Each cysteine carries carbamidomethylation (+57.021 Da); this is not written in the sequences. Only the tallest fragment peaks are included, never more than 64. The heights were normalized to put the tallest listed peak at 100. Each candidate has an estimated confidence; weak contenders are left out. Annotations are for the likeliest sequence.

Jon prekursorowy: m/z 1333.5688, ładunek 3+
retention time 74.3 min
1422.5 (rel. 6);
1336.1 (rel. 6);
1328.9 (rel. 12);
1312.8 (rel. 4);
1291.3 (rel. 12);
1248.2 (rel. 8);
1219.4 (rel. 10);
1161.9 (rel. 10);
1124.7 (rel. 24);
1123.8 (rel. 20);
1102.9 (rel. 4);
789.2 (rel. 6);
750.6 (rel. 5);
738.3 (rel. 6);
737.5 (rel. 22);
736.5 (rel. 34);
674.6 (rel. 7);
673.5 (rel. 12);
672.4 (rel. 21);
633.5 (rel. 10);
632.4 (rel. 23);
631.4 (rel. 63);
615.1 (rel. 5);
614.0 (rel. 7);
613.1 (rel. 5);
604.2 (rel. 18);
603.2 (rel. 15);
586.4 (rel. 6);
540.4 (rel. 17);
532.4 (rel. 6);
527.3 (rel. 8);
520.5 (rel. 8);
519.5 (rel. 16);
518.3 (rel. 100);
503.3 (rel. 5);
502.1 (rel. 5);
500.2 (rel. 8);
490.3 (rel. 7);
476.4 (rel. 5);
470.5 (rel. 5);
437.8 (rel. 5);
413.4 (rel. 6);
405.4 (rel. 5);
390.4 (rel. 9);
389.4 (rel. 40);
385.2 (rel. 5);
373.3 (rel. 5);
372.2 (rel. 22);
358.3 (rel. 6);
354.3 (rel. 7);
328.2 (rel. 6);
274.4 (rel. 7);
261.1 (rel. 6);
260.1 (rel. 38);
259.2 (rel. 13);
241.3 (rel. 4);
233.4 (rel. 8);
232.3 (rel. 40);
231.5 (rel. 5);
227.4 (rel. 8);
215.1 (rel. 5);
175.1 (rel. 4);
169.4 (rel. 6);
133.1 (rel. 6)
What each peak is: 133.1 a1 | 175.1 y1 | 232.3 a2 | 260.1 b2 | 372.2 b3-NH3 | 373.3 b3-NH3 isotope | 389.4 b3 | 390.4 b3 isotope | 490.3 a4 | 500.2 b4-H2O | 518.3 b4 | 519.5 b4 isotope | 540.4 y4 | 631.4 b5 | 632.4 b5 isotope | 736.5 y6 | 1123.8 y29 3+ | 1124.7 y19 2+
ID: CVEELPEWNFDGSSTFQSEGSNSDM[+15.9949]YLHPVAM[+15.9949]FR
Probability correct: 60%
Neutral mass: 3997.685 Da

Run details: Sample: Mus musculus. Recorded for this sample: material: retina; genotype: RhoP23H/WT heterozygous; health: retinitis pigmentosa model (autosomal dominant). Peptides were generated by digestion with trypsin. MS2 spectra: HCD, acquired on Orbitrap Fusion Lumos. Fragment m/z values are accurate only to about 0.5.